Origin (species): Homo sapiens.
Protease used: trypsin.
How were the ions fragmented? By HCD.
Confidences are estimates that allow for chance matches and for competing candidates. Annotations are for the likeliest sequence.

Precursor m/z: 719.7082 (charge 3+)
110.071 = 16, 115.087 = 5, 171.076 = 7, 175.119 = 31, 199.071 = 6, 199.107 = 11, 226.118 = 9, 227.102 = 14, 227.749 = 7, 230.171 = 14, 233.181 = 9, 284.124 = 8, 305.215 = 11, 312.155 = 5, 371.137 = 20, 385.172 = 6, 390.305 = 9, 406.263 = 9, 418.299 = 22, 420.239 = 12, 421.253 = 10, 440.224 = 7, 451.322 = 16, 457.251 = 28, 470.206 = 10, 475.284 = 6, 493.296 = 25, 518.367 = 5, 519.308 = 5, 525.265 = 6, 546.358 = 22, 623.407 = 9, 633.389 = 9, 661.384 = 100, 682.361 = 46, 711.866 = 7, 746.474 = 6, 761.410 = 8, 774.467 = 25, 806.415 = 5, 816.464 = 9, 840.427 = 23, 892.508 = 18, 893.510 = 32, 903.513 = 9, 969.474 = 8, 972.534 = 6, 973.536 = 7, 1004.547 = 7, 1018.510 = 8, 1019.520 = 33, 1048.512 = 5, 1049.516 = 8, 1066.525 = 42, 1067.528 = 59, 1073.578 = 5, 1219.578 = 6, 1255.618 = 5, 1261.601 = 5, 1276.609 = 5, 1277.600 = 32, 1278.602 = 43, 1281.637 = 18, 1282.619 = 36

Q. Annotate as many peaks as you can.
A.
175.119 y1+
457.251 y5+
682.361 y7+
840.427 y9+
969.474 y10+
1066.525 y11+
406.263 b1+
493.296 b2+
661.384 b4+
774.467 b5+
903.513 b6+
440.224 y5-NH3+
1048.512 y11-H2O+
475.284 b2-H2O+
972.534 b7-H2O+
1073.578 b8-H2O+
633.389 a4+
746.474 a5+
226.118 int. PAG
284.124 int. PEG
385.172 int. TPEG
305.215 intact tag
973.536 b7-H2O+ iso1

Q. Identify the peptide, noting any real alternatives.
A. (tmtpro)-TSPAIESTPEGTPQPAGGR (0.99)